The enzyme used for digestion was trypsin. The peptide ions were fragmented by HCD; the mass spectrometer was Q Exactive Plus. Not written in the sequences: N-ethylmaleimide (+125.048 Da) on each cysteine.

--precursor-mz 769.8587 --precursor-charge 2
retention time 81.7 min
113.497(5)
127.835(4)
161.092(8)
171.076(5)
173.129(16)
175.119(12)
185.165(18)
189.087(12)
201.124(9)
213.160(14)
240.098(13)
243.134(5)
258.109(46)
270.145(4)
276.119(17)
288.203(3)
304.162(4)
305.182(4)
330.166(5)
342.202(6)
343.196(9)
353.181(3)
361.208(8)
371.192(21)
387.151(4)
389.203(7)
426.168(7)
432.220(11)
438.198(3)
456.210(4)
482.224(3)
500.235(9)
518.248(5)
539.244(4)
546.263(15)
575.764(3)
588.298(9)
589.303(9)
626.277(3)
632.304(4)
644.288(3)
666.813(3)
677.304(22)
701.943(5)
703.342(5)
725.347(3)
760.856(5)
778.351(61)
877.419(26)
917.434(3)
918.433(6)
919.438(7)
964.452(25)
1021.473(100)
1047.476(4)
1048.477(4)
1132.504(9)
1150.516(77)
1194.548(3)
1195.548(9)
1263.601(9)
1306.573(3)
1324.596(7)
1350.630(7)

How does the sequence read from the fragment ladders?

Precursor m/z 769.8587, charge 2+, neutral mass 1537.703 Da.

The y series goes from the C-terminus, and its starting value is water plus a proton (19.018):
y1 175.119: +156.101 = R
y2 304.162: +129.043 = E
y ion 432.220: +128.058 = a gap, perhaps Q, or A + G
y ion 546.263: +114.043 = N
y ion 677.304: +131.041 = M
y ion 778.351: +101.047 = T
y ion 877.419: +99.068 = V
y ion 964.452: +87.033 = S
y ion 1021.473: +57.021 = G
y ion 1150.516: +129.043 = E
y ion 1263.601: +113.085 = L/I
y ion 1350.630: +87.029 = S
MH+ minus the last y ion: 188.08 = a gap, perhaps G + M, or S + T

Stepping through the b ions from the N-terminus, beginning from a proton (1.007):
b2 189.087: +188.080 = a gap, perhaps G + M, or S + T
b3 276.119: +87.032 = S
b4 389.203: +113.084 = L/I
b5 518.248: +129.045 = E

Partial sequence: <188.080>SLEGSVTMN<128.058>ER. L = Leu or Ile.

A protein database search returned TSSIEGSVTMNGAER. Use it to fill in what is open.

TS accounts for the 188.080 gap (calc. 188.080).
GA accounts for the 128.058 gap (calc. 128.059).
Peptide mass: 1537.704 Da (calculated).

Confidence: 99%
Assigned peaks: {"y10": 1021.473, "y11": 1150.516, "y7": 778.351, "b3-H2O": 258.109, "y8": 877.419, "y9": 964.452, "y6": 677.304, "b4-H2O": 371.192, "b3": 276.119, "SI-CO internal": 173.129, "y5": 546.263, "b2": 189.087, "y1": 175.119, "y4": 432.220, "SI internal": 201.124, "y12": 1263.601, "b5-H2O": 500.235, "y11-H2O": 1132.504, "a4": 361.208, "a2": 161.092, "b4": 389.203, "y13": 1350.630, "p-H2O 2+": 760.856, "SIE internal": 330.166, "b5": 518.248, "b2-H2O": 171.076, "IE internal": 243.134, "y12 2+": 632.304, "y2": 304.162, "b7-H2O": 644.288, "y13-H2O 2+": 666.813, "y11 2+": 575.764}